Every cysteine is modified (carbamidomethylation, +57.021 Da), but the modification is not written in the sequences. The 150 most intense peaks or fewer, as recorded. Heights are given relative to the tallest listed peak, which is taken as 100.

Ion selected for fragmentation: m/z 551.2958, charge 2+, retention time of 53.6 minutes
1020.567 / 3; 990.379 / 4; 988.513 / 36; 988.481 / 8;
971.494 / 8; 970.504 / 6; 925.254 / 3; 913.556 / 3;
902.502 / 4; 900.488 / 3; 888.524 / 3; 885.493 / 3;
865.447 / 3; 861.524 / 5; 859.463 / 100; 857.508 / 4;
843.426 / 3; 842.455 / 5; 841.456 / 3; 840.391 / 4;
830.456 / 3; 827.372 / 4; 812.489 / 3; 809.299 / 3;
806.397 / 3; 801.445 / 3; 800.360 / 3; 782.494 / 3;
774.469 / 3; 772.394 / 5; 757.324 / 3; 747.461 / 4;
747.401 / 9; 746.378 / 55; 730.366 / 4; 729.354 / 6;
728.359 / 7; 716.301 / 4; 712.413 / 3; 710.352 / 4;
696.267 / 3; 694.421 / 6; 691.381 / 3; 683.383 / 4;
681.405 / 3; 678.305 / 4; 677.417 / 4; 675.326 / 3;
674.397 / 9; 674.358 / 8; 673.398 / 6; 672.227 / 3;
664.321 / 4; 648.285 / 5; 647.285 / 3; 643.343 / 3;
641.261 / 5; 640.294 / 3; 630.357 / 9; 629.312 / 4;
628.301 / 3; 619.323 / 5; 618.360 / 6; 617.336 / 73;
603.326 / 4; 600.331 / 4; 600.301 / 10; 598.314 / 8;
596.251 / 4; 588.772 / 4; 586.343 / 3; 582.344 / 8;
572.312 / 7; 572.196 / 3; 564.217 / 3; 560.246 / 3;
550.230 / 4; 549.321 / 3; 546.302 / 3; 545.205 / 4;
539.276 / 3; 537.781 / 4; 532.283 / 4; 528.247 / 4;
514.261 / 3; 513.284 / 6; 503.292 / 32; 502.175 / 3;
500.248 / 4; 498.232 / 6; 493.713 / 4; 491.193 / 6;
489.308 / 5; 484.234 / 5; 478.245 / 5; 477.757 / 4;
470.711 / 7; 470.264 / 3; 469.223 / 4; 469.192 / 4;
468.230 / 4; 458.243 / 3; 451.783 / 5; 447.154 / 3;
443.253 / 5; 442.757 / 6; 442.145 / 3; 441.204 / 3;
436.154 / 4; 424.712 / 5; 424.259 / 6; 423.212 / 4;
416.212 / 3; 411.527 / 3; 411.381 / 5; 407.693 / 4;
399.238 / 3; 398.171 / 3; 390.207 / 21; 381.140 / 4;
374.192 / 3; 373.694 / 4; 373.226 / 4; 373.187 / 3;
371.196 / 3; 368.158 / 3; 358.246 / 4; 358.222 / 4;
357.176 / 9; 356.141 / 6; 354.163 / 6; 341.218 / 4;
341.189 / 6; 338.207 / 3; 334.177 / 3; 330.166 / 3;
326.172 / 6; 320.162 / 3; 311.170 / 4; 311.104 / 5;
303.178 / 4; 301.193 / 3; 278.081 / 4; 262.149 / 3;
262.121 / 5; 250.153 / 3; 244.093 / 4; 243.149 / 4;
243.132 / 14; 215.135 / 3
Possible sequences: {"IELENLQSR": "confident, 99%"}
Elemental formula: C46H80N14O17
Precursor mass error: -5.0 ppm
Intensity explained: 43%
Backbone bonds with an ion: 7 of 8
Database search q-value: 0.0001
Protein: Tip elongation aberrant protein 3 (tea3, O14248)
Neutral mass: 1100.577 Da
Order not fixed by the main ion series: S8-R9
Peak annotations: 262.15 is y2, 390.21 is y3, 503.29 is y4, 617.34 is y5, 746.38 is y6, 373.69 is y6(2+), 859.46 is y7, 988.51 is y8, 243.13 is b2, 373.19 is y3-NH3, 243.15 is y4-H2O(2+), 600.30 is y5-NH3, 728.36 is y6-H2O, 729.35 is y6-NH3, 841.46 is y7-H2O, 970.50 is y8-H2O, 338.21 is b3-H2O, 215.14 is a2, 244.09 is internal-EN, 357.18 is internal-LEN, 374.19 is y6(2+) iso1

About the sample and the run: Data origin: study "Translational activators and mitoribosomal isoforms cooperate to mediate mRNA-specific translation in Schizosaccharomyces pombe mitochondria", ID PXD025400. The sample under study is from Schizosaccharomyces pombe 927. The sample: material: mitochondria; extract: anti-cMyc immunoprecipitate. Protease used: trypsin. For these measurements the instrument was timsTOF Pro.